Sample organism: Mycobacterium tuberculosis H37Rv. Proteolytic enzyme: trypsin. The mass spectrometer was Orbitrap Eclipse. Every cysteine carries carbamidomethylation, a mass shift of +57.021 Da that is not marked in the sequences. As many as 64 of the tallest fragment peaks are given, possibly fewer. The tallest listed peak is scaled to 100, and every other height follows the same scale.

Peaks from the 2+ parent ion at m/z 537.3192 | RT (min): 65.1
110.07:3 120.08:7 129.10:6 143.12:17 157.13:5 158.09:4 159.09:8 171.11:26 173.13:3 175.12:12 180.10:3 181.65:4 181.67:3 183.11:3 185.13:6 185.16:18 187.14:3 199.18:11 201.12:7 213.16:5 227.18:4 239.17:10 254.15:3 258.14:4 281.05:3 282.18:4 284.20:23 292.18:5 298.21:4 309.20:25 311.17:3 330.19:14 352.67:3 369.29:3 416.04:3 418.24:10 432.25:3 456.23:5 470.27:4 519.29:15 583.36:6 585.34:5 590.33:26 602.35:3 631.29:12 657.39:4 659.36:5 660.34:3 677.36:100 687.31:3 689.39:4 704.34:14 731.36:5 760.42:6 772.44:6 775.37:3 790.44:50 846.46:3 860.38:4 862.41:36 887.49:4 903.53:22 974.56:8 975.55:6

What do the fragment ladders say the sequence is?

The precursor ion at m/z 537.3192 carries charge 2+, so its neutral mass is 1072.624 Da.

From the C-terminus, the y series, with water plus one proton (19.018) as its origin:
y1 175.12: +156.10 = R
y? 418.24: +243.12 = a gap consistent with D + K, or G + W, or R + S
y? 519.29: +101.05 = T
y? 590.33: +71.04 = A
y? 677.36: +87.03 = S
y? 790.44: +113.08 = L/I
y? 903.53: +113.09 = L/I
y? 974.56: +71.03 = A
Interval from the last y ion to the full peptide (MH+): 99.07 = V

b ions in order from the N-terminus, measured from a proton (1.007):
b2 171.11: +170.10 = a gap consistent with A + V, or G + L/I
b3 284.20: +113.09 = L/I

Combined: VALLSAT{243.12}R. These steps give only the mass of each gap. Leu and Ile weigh the same, so both are written L.

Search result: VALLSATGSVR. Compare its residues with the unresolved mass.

GSV accounts for the 243.12 gap (calc. 243.122).
Whole peptide: calculated 1072.624 Da, measured 1072.624.

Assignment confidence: almost certain
Identified fragments: 143.12 is a2 | 157.13 is internal AL-CO | 158.09 is y1-NH3 | 171.11 is b2 | 173.13 is internal LS-CO | 175.12 is y1 | 183.11 is internal LS-H2O | 185.13 is internal AL | 199.18 is internal LL-CO | 201.12 is internal LS | 227.18 is internal LL | 284.20 is b3 | 298.21 is internal ALL | 418.24 is y4 | 519.29 is y5 | 590.33 is y6 | 677.36 is y7 | 772.44 is y8-H2O | 790.44 is y8 | 903.53 is y9 | 974.56 is y10